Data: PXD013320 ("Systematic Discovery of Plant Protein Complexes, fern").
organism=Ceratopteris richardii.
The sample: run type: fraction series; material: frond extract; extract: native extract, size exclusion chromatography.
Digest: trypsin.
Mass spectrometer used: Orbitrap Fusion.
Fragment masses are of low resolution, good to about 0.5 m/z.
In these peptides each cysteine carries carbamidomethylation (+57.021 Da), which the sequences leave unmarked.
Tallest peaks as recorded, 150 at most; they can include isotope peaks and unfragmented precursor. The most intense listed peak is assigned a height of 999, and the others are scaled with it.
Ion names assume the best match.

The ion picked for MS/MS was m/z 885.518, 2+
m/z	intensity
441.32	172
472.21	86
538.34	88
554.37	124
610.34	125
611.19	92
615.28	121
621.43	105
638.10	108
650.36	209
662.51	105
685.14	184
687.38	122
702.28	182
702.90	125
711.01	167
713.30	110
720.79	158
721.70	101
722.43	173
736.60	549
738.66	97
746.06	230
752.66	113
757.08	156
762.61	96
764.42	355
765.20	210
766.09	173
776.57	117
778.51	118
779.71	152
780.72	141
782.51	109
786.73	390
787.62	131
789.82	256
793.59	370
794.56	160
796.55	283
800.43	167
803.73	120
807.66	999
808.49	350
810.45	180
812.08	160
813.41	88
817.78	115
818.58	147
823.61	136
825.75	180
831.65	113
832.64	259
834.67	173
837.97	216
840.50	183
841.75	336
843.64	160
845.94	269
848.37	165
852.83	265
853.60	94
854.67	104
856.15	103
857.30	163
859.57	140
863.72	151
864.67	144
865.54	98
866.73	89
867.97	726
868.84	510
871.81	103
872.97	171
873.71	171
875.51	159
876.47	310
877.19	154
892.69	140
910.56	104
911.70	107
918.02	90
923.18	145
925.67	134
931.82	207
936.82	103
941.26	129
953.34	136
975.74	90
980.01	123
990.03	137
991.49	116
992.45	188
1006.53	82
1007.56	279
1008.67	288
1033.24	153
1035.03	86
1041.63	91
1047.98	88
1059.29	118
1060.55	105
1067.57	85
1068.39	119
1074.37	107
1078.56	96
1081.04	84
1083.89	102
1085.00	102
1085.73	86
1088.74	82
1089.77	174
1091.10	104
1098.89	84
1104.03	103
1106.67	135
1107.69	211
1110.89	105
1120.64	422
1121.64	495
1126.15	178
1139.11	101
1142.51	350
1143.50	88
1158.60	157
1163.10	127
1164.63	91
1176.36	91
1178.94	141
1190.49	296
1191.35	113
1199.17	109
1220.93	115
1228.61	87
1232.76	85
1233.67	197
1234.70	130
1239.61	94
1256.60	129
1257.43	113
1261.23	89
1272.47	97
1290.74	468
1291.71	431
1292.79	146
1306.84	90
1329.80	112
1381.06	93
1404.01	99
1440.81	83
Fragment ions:
y3	441.32
y4	554.37
y6	764.42
y8	1007.56
y9	1120.64
y10	1233.67
y11	1290.74
y14++	807.66
b7	650.36
b10	1006.53
b13	1329.80
p-H2O++	876.47
y10 isotope	1234.70
y11 isotope	1291.71
Leading candidate: GVPIIGIIDQPILHER
How sure: 99%
PTMs: none; Calculated mass: 1769.0200 Da; Cleavages seen: 8 of 15; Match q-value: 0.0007; From protein: histidinol-phosphatase (KP509_15G014900, A0A8T2T5I6); Protein positions: 193-208; Taxon: Ceratopteris richardii